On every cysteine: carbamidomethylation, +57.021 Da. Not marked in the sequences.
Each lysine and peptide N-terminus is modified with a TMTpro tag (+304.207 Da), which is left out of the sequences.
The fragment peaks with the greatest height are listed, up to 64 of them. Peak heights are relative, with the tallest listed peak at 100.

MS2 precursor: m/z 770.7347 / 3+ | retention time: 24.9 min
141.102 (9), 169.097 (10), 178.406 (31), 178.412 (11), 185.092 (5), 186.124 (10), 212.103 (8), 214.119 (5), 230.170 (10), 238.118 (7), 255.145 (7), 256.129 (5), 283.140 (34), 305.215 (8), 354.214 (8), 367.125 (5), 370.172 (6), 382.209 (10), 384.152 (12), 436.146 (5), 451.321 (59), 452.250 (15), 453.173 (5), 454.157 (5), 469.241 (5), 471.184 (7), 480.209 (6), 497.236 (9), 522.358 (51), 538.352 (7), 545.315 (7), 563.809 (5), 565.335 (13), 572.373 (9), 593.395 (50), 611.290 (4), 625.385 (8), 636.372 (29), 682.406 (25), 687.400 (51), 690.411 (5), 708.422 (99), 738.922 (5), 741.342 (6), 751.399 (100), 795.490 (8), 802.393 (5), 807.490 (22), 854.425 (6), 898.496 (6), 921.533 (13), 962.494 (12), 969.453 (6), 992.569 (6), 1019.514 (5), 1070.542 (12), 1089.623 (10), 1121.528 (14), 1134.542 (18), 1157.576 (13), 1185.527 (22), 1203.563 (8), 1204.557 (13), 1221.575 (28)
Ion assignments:
internal-PA-CO	141.102
internal-PA	169.097
internal-SP	185.092
internal-NV-CO	186.124
internal-PN	212.103
internal-NV	214.119
internal-SPA-H2O	238.118
internal-SPA	256.129
internal-PAN	283.140
cleaved tag	305.215
internal-SPAN	370.172
internal-PANV	382.209
internal-DPNG	384.152
y1	451.321
b1	452.250
internal-PNGDS	471.184
internal-PANVD	497.236
y2	522.358
y8 2+	545.315
b2	565.335
b3-CH4SO	572.373
y3	593.395
b3	636.372
b4-CH4SO	687.400
y4-H2O	690.411
y4	708.422
b4	751.399
y5	807.490
b6-CH4SO	898.496
y6	921.533
b6	962.494
y7	992.569
b7	1019.514
b8-CH4SO	1070.542
y8	1089.623
b8	1134.542
b9-CH4SO	1157.576
b9-H2O	1203.563
b9-NH3	1204.557
b9	1221.575
Rank 1: M[+15.9949]LADPNGDSPANVDAAK
Estimated confidence: 99%
Other candidates: nothing close
Formula: C85[13C]14H162N22[15N]4O34S; Explained intensity: 78%; Bonds covered: 15 of 16; Protein: Ubiquitin-conjugating enzyme E2 G1 (UBE2G1, P62253); Location: 127-143; Organism: Homo sapiens; Peptide ends: one end was not made by the enzyme; Residues the ladder does not order: P5-N6

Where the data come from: The material is from Homo sapiens. Conditions of this sample: strain: HCT116; material: cell lysate; extract: soluble fraction after 48-58 °C heat gradient; multiplexed treatments: water control, O-acetyl-ADP-ribose, ADP-ribose, nicotinamide, NAD, AMP (1 mM each). Proteolysis was carried out with trypsin. Instrument: Orbitrap Fusion Lumos (fragmentation by HCD).